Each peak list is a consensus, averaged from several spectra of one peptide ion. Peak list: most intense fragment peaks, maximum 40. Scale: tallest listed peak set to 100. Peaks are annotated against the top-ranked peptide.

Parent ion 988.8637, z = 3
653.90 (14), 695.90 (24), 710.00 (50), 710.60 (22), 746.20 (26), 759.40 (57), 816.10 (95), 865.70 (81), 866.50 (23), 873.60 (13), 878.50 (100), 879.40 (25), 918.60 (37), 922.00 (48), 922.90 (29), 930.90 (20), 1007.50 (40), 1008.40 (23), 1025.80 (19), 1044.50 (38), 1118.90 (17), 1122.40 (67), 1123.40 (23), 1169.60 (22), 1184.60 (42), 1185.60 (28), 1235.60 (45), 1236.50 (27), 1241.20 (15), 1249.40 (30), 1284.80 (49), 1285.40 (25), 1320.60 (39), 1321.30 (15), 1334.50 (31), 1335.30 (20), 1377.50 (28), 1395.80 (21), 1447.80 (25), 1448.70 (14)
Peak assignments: 878.50: y7 | 1007.50: y8 | 1122.40: y9 | 1235.60: y10 | 1334.50: y11 | 1447.80: y12 | 1025.80: y17++ | 1118.90: y18++ | 746.20: y18+++ | 1169.60: y19++ | 1249.40: y20++ | 1284.80: y21++ | 1320.60: y22++ | 918.60: y23+++ | 1184.60: b10 | 710.00: b12++ | 759.40: b13++ | 816.10: b14++ | 865.70: b15++ | 922.00: b16++ | 1044.50: b18++ | 1395.80: b24++ | 930.90: b24+++ | 879.40: y7 13C | 1008.40: y8 13C | 1123.40: y9 13C | 1185.60: b10 13C | 1236.50: y10 13C | 1335.30: y11 13C | 1448.70: y12 13C
Possible identities:
* LVLAAC(cam)TWLRPHVIVLDEPTNYLDR, almost certain
PTMs: carbamidomethylation on C6
Chemical formula: C135H214N36O37S
Monoisotopic mass: 2963.5691 Da
Explained intensity: 85%
Backbone bonds with an ion: 16 of 24
Taxon: Schizosaccharomyces pombe
Order not shown by the fragments: L1-V2, L9-R10, P11-H12, P19-D24

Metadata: The sample under study is from Schizosaccharomyces pombe. Peptides were fragmented with CID. Fragments were measured at unit resolution, so match them within 0.5 m/z.